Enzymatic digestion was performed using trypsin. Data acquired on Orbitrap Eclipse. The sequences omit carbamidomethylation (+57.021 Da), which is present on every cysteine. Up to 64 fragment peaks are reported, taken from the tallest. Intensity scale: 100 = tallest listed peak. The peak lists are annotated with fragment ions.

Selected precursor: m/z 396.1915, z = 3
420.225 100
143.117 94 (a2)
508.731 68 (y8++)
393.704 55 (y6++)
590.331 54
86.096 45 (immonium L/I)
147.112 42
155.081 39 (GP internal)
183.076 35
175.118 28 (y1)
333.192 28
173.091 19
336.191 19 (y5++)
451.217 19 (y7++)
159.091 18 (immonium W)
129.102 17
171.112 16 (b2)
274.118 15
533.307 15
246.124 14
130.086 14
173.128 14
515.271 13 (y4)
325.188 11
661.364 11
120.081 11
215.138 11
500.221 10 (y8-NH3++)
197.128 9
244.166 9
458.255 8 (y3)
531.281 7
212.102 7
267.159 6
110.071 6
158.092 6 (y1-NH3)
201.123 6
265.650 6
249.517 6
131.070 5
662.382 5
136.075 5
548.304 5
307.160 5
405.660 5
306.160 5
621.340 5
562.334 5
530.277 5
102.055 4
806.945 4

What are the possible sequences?
GLDDDRGPWR
P(correct): 99%
Probably mixed in: EAGLSWK, charge 2, m/z 395.71; its peaks: y1 147.11, y2 333.19, y3 420.23, y4 533.31, y5 590.33, y6 661.36